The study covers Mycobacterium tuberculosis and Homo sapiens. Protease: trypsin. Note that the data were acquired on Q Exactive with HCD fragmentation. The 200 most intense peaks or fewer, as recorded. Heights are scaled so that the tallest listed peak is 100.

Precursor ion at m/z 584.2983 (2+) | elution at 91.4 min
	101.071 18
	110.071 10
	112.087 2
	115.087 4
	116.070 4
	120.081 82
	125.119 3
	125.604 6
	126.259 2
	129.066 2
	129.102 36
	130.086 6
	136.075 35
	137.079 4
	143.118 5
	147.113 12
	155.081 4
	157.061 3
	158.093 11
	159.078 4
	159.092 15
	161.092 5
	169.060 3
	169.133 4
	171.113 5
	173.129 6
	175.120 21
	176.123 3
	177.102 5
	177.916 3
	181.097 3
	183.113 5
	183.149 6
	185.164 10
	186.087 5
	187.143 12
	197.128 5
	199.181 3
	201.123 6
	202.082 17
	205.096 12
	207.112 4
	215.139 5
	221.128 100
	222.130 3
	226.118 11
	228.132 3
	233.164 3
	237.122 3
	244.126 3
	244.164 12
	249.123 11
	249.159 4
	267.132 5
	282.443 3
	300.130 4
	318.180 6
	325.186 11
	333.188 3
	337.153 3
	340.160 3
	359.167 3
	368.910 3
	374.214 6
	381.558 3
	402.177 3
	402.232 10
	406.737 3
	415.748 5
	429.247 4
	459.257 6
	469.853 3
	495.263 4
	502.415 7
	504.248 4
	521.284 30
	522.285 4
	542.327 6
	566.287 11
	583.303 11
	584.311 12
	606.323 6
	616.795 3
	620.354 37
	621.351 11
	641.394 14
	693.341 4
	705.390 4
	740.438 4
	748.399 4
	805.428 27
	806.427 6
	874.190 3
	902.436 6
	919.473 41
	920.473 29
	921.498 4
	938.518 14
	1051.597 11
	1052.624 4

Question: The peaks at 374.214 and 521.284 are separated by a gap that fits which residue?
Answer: A gap of 147.070 fits phenylalanine (F), residue mass 147.068.

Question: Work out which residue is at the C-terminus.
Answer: R, arginine.

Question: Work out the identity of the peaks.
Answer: 101.07 immonium Q | 112.09 immonium R-NH3 | 120.08 immonium F | 158.09 y1-NH3 | 175.12 y1 | 176.12 y1 M+1 | 186.09 int GQ | 221.13 a2 | 222.13 a2 M+1 | 228.13 int QV | 249.12 b2 | 300.13 int NGQ | 374.21 y3 | 402.18 b4-H2O | 504.25 y4-NH3 | 521.28 y4 | 522.29 y4 M+1 | 620.35 y5 | 621.35 y5 M+1 | 748.40 y6 | 805.43 y7 | 806.43 y7 M+1 | 902.44 y8-NH3 | 919.47 y8 | 920.47 y8 M+1

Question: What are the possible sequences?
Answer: TFNGQVFQAR [very high, 99%]

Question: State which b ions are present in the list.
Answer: b2.